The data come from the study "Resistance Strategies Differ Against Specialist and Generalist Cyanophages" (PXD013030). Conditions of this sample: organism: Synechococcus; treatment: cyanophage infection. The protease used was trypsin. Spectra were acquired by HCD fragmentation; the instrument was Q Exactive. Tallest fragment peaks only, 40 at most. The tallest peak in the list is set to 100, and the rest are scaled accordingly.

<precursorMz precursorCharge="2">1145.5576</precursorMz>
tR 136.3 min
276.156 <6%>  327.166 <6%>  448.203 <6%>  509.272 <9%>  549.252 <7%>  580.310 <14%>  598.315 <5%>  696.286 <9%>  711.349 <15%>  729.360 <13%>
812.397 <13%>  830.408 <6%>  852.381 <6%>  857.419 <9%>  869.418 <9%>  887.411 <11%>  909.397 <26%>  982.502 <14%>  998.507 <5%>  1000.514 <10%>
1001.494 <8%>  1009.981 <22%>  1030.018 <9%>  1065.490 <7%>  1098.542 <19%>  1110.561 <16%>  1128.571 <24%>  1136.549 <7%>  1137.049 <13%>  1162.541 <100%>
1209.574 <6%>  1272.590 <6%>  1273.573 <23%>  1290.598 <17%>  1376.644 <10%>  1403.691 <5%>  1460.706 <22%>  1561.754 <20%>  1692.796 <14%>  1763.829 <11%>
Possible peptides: {"LGTPSAAMTGIQPGVGGVM[Oxidation]TGDEK": 0.99}
Modified residues: oxidation on M19
Elemental formula: C95H160N26O35S2
Calculated mass: 2289.0981 Da
Cleavages seen: 15 of 23
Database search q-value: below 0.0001
Measured neutral mass: 2289.101 Da
Residues the ladder does not order: L1-T3, P4-A6, G14-V15, G17-V18, G21-D22, E23-K24
Fragment assignments: 276.156 (y2), 327.166 (int(PSAA)), 448.203 (y4), 509.272 (b6-H2O), 549.252 (y5), 580.310 (b7-H2O), 598.315 (b7), 696.286 (y6), 711.349 (b8-H2O), 729.360 (b8), 812.397 (b9-H2O), 830.408 (b9), 852.381 (y8), 869.418 (b10-H2O), 909.397 (y9), 982.502 (b11-H2O), 1000.514 (b11), 1001.494 (y11-CH4SO), 1009.981 (y21(2+)), 1065.490 (y11), 1098.542 (y12-CH4SO), 1110.561 (b12-H2O), 1128.571 (b12), 1136.549 (precursor-H2O(2+)), 1137.049 (precursor-NH3(2+)), 1162.541 (y12), 1272.590 (y13-H2O), 1273.573 (y13-NH3), 1290.598 (y13), 1403.691 (y14), 1460.706 (y15), 1561.754 (y16), 1692.796 (y17), 1763.829 (y18)